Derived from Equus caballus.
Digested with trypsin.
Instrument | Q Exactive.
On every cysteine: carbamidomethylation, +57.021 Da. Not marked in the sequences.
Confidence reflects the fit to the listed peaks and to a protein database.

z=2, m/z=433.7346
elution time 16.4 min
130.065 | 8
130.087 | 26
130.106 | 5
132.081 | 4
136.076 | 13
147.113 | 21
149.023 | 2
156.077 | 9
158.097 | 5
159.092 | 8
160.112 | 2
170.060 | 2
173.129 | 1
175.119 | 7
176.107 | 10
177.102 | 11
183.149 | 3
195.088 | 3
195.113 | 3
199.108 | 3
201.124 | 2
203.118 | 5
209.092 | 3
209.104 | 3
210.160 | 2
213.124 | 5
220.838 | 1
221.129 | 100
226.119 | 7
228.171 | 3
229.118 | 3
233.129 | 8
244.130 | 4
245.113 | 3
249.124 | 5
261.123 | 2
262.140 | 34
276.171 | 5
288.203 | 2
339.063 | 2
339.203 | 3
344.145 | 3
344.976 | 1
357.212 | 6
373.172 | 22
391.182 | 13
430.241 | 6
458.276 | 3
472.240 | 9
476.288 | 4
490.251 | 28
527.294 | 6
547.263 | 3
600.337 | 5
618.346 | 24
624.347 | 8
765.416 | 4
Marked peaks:
| m/z | ion |
|---|---|
| 147.113 | y1 +K |
| 262.140 | y2 +D |
| 391.182 | y3 +E |
| 490.251 | y4 +V |
| 618.346 | y5 +K |
| 765.416 | y6 +F |
| 249.124 | b2 +TF |
| 476.288 | b4 +KV |
| 130.087 | y1-NH3 |
| 244.130 | y2-H2O |
| 245.113 | y2-NH3 |
| 373.172 | y3-H2O |
| 472.240 | y4-H2O |
| 600.337 | y5-H2O |
| 458.276 | b4-H2O |
| 221.129 | a2 |
| 201.124 | int(VE-CO) |
| 228.171 | int(KV) |
| 229.118 | int(VE) |
| 276.171 | int(FK) |
| 339.203 | int(KVE-H2O) |
| 344.145 | int(VED) |
| 357.212 | int(KVE) |
Suggested sequence: TFKVEDK - 99%
Monoisotopic mass: 865.4545 Da
Matched intensity: 67%
Bond coverage: 6 of 6
Organism: Equus caballus
Measured neutral mass: 865.455 Da
Residues whose order the peaks leave open: none